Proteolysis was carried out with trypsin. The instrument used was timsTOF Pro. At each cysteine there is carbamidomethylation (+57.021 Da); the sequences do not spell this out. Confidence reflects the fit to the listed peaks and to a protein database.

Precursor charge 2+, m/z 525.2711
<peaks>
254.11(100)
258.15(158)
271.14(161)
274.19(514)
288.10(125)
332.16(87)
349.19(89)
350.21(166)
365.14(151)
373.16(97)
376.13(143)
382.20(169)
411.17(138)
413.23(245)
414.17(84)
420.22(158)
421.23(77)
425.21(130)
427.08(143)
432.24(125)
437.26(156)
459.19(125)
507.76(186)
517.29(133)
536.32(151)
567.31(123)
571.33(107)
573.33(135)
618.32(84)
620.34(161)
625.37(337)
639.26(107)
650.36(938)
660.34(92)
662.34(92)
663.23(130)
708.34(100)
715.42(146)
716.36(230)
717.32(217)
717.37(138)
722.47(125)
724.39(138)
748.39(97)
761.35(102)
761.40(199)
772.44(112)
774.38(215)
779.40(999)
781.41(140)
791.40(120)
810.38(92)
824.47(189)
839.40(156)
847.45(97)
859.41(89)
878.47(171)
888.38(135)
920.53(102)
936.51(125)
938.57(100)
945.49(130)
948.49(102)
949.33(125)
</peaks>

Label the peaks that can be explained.
y2 +VR 274.19, y3 +Y 437.26, y4 +V 536.32, y5 +N 650.36, y6 +E 779.40, y7 +V 878.47, b3 +NGV 271.14, y3-NH3 420.22, y6-H2O 761.40, b3-NH3 254.11

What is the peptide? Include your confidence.
NGVENVYVR
Certainty: very high

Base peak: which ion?
For m/z 779.40, the assignment is y6: the last 6 residues (ENVYVR), charge 1+.

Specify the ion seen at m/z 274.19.
m/z 274.19 corresponds to y2, i.e. the last 2 residues (VR), charge 1+.

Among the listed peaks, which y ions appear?
y2, y3, y4, y5, y6 and y7.

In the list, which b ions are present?
b3.